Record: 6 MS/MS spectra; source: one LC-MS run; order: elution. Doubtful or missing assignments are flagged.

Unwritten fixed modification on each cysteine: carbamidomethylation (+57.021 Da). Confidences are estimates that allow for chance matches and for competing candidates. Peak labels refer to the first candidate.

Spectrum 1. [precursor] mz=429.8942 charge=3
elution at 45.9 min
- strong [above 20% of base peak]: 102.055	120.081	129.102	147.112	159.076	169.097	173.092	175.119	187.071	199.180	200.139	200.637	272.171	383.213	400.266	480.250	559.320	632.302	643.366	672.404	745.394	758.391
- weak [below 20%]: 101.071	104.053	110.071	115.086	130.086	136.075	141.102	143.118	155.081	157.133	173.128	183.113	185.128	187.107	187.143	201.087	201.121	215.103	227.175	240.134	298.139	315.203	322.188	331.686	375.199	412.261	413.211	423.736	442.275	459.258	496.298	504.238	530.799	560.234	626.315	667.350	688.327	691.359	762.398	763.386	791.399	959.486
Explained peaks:
ion	m/z
y1 +K	147.11
y3 +PR	400.27
y3²⁺	200.64
y5²⁺ +FD	331.69
y6 +E	791.40
y8 +PA	959.49
y8²⁺	480.25
b2 +AE	201.09
b6	626.32
y1-H2O	129.10
y1-NH3	130.09
b5-H2O²⁺	240.13
a2	173.09
int. PAE	298.14
int. PAEFD	560.23
imm. E	102.06
imm. F	120.08
Best candidate: AEKPAEFDPRK (99%)
Precursor error: -0.9 ppm; Neutral mass: 1286.661 Da; Peptide ends: one end was not made by the enzyme

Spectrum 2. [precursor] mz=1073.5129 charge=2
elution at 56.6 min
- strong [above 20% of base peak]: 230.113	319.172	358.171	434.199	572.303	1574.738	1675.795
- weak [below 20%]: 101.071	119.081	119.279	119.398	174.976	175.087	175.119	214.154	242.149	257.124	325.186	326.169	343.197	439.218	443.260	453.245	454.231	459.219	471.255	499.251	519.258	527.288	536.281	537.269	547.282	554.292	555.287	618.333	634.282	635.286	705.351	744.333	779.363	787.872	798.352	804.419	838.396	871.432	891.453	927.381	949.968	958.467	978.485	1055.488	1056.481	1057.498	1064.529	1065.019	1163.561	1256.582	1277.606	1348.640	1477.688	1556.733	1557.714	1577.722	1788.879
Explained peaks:
ion	m/z
y1 +R	175.12
y3 +GS	319.17
y4 +N[Deamidated]	434.20
y5 +L	547.28
y7 +SA	705.35
y8 +V	804.42
y9 +S	891.45
y10 +S	978.49
y12 +GQ	1163.56
y13 +N	1277.61
y14 +A	1348.64
y15 +E	1477.69
y16 +P	1574.74
y16²⁺	787.87
y17 +T	1675.80
y17²⁺	838.40
y18 +L	1788.88
b2 +TQ	230.11
b3 +Q	358.17
b4 +L	471.26
b5 +T	572.30
y16-H2O	1556.73
y16-NH3	1557.71
y16-NH3²⁺	779.36
y19-H2O²⁺	949.97
b4-H2O	453.25
b4-NH3	454.23
b5-H2O	554.29
a4	443.26
int. QL-CO	214.15
int. QL	242.15
int. QQ	257.12
int. QLT-H2O	325.19
int. QLT	343.20
imm. Q	101.07
Best candidate: TQQLTPEANGQSSVSALN[Deamidated]GSR (99%)
Precursor error: -8.6 ppm; Neutral mass: 2145.011 Da

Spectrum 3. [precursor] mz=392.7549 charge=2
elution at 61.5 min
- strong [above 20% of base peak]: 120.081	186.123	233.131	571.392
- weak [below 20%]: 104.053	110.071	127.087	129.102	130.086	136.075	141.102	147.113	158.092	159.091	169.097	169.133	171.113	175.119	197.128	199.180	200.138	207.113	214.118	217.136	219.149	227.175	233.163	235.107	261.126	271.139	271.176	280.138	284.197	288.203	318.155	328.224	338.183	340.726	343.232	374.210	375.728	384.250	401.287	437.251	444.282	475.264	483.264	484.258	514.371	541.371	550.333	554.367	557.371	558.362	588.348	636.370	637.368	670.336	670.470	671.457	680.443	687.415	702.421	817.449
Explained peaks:
ion	m/z
y1 +R	175.12
y2 +L	288.20
y3 +L	401.29
y4 +L	514.37
y5 +G	571.39
b2 +NV	214.12
b3 +G	271.14
y1-NH3	158.09
y2-NH3	271.18
y5-NH3	554.37
a2	186.12
int. GL	171.11
int. LL-CO	199.18
int. LL	227.18
int. GLL	284.20
Best candidate: NVGLLLR (99%)
Precursor error: -1.8 ppm; Neutral mass: 783.495 Da; Peptide ends: one end was not made by the enzyme

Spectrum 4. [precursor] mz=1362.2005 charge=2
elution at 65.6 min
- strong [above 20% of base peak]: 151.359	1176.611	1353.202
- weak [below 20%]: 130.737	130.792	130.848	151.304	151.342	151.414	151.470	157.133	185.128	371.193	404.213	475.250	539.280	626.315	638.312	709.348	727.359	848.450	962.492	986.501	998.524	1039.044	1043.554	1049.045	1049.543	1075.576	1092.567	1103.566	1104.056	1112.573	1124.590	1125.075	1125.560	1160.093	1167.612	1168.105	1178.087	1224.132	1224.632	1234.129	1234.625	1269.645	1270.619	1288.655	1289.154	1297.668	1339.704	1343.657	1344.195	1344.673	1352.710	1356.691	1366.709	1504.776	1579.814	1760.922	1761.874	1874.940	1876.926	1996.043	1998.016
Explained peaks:
ion	m/z
y3 +QEK	404.21
y4 +A	475.25
y5 +Y	638.31
y7 +PL	848.45
y8 +N	962.49
y9 +I	1075.58
y11 +GH	1269.65
y12 +P	1366.71
y14 +GR	1579.81
y18	1996.04
y18²⁺	998.52
y19²⁺ +T	1049.05
y20²⁺ +S	1092.57
y22²⁺ +PA	1176.61
y23²⁺ +D	1234.13
b2 +AL	185.13
b4 +AD	371.19
b6 +PA	539.28
b7 +S	626.32
b8 +T	727.36
b14	1356.69
b18	1760.92
b19 +N	1874.94
b20²⁺ +P	986.50
b22²⁺ +LY	1124.59
b23²⁺ +A	1160.09
b24²⁺ +Q	1224.13
b25²⁺ +E	1288.66
y22-H2O²⁺	1167.61
y22-NH3²⁺	1168.11
b8-H2O	709.35
b12-H2O	1125.56
a2	157.13
precursor-H2O²⁺	1352.71
precursor-NH3²⁺	1353.20
y19²⁺ isotope	1049.54
b24²⁺ isotope	1224.63
y23²⁺ isotope	1234.63
b25²⁺ isotope	1289.15
Best candidate: ALADPASTPATFGRPGHINPLYAQEK via the M+1 peak (99%)
Neutral mass: 2722.386 Da (M+1 peak)

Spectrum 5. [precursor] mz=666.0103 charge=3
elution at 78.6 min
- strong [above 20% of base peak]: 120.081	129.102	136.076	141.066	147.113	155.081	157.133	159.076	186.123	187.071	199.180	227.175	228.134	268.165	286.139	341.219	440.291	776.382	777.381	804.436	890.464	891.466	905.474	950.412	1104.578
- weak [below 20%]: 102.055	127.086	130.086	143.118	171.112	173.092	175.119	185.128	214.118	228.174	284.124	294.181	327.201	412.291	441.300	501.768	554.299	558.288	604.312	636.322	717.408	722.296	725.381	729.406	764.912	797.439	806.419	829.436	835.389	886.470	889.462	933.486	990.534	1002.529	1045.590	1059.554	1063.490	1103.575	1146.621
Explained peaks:
ion	m/z
y1 +K	147.11
y2 +F	294.18
y4 +YF	604.31
y5 +L	717.41
y6 +S	804.44
y7 +T	905.47
y8 +P	1002.53
y8²⁺	501.77
y9 +G	1059.55
y11²⁺ +PN[Deamidated]	636.32
b2 +GE	187.07
b3 +V	286.14
b7	725.38
y1-H2O	129.10
y1-NH3	130.09
a2	159.08
imm. E	102.06
imm. F	120.08
imm. Y	136.08
Best candidate: GEVVKPDPN[Deamidated]GPTSLYFFK (95%)
Precursor error: +5.1 ppm; Neutral mass: 1995.009 Da

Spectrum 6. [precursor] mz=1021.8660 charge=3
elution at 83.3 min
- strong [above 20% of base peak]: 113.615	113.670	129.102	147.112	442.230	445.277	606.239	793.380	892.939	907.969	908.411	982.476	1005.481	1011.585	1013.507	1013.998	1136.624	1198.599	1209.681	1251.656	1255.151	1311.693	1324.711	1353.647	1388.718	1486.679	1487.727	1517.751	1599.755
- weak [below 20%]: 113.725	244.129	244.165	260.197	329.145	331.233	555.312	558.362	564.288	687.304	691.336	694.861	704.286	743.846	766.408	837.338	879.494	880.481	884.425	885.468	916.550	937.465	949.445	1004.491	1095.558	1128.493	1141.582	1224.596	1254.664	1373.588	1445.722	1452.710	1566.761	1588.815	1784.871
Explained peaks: nothing assigned
Best candidate: no confident match
Neutral mass: 3062.576 Da

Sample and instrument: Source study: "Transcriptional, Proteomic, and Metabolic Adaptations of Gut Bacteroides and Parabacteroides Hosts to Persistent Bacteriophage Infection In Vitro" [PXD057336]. Digestion protease: trypsin. Instrument = Orbitrap Exploris 480; fragmentation = HCD.